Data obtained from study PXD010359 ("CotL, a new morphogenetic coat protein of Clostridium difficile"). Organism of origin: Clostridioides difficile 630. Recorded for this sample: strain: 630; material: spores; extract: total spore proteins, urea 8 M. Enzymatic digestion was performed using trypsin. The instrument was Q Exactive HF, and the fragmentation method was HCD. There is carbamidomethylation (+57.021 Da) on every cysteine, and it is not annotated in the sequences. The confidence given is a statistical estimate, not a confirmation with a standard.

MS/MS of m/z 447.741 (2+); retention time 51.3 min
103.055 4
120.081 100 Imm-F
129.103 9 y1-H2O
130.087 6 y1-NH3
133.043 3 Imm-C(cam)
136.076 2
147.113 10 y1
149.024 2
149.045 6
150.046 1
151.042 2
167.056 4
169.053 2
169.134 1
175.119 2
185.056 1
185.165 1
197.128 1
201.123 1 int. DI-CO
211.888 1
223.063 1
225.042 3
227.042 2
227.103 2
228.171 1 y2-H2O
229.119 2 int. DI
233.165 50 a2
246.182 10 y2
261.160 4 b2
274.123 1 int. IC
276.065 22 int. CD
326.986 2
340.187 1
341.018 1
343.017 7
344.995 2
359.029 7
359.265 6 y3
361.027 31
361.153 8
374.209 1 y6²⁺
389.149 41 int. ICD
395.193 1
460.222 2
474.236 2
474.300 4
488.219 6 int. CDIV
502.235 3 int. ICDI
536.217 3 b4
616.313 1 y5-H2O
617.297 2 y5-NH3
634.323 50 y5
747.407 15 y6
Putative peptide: FICDIVK
How sure: 0.99
Competing matches: none
Chemical formula: C41H67N9O11S
Theoretical neutral mass: 893.4681 Da
Bond coverage: 5 of 6
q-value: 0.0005
Source protein: Mannitol-1-phosphate 5-dehydrogenase (mtlD, Q185K5)
Residues: 242-248
Protein's organism: Clostridioides difficile
Measured neutral mass: 893.467 Da
Residues whose order the peaks leave open: C3-D4